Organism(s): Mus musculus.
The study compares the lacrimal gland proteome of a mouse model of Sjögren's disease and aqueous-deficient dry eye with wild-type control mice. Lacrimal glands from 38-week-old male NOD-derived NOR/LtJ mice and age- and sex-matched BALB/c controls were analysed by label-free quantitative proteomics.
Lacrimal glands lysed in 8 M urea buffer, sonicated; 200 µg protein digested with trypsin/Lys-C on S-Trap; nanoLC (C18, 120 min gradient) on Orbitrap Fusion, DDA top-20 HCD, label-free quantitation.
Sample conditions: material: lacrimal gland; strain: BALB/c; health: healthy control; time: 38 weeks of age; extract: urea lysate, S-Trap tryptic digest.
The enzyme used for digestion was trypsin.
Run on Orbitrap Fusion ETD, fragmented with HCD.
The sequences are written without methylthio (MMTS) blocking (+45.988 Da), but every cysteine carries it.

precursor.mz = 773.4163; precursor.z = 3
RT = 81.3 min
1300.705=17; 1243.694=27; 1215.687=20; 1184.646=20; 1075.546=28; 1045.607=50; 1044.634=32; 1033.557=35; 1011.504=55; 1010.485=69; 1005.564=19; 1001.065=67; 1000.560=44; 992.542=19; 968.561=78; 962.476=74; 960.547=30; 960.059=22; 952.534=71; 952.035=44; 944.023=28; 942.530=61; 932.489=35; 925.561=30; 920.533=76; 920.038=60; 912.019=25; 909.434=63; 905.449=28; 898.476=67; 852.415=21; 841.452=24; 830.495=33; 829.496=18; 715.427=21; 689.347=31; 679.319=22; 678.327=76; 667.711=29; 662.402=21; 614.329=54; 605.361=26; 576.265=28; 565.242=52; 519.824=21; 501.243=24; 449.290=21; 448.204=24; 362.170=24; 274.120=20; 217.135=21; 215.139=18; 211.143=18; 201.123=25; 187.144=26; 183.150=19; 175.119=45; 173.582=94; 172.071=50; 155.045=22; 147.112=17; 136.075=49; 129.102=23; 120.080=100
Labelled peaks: y(1) = 175.12 | y(4) = 565.24 | y(5) = 678.33 | y(7) = 905.45 | y(8) = 962.48 | y(9) = 1075.55 | y(17)++ = 952.04 | y(18)++ = 1000.56 | b(2) = 172.07 | b(10) = 1033.56 | b(12) = 1243.69 | y(4)-CH4SO = 501.24 | y(4)-H2O++ = 274.12 | y(5)-CH4SO = 614.33 | y(7)-CH4SO = 841.45 | y(8)-CH4SO = 898.48 | y(17)-CH4SO++ = 920.04 | y(18)-CH4SO++ = 968.56 | b(2)-NH3 = 155.05 | a(10) = 1005.56 | imm. F = 120.08 | y(17)-CH4SO++ 13C = 920.53 | y(17)++ 13C = 952.53 | y(18)++ 13C = 1001.07
Assignment: GNFPPGPRPLPLLGNLLQM(+15.99)DR, probability 0.99
Chemical formula: C104H168N30O28S | Calculated monoisotopic mass: 2317.2365 Da | Mass error: -4.1 ppm | Matched intensity: 49% | Bond coverage: 10 of 20 | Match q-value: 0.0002 | Measured neutral mass: 2317.227 Da | Residues whose order the peaks leave open: G1-N2, P5-L10, P11-L12, N15-L16, Q18-D20